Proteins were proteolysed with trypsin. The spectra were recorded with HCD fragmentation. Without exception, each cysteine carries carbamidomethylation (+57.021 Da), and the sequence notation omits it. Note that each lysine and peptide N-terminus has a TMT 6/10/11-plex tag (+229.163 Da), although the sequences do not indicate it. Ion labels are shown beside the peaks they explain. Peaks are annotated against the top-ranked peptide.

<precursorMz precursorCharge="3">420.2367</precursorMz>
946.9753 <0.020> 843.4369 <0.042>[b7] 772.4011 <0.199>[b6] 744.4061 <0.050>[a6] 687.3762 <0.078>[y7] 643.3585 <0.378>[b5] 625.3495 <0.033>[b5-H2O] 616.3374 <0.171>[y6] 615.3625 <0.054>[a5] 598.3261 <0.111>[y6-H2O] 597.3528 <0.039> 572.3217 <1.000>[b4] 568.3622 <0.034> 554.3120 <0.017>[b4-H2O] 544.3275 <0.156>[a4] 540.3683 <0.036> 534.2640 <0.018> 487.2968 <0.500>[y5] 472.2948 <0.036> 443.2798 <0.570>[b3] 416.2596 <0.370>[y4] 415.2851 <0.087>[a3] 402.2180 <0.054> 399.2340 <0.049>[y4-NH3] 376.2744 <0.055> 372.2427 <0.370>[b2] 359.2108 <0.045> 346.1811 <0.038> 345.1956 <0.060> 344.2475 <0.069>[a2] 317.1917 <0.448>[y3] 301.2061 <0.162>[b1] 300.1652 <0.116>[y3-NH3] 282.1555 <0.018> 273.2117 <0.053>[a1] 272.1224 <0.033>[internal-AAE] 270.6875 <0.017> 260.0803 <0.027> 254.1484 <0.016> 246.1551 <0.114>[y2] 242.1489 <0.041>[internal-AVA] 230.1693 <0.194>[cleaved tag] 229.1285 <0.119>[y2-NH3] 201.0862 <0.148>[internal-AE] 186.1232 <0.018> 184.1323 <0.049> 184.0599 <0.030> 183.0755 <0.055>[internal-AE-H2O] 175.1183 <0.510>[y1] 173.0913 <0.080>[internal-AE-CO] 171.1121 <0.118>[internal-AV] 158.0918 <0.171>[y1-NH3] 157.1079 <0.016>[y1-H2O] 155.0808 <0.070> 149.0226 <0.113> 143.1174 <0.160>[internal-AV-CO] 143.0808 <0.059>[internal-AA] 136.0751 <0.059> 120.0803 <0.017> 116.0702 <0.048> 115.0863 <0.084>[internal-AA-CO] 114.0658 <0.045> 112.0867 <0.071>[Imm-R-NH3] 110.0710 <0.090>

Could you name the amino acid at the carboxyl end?
Arginine, i.e. R.

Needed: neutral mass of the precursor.
It comes to 1257.688 Da, via (m/z − 1.00728) × 3.

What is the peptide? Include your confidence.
{"AAAEAEAVAAR": 0.99}

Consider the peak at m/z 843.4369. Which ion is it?
The ion b7 gives the peak at m/z 843.4369; it corresponds to the first 7 residues (AAAEAEA), charge 1+.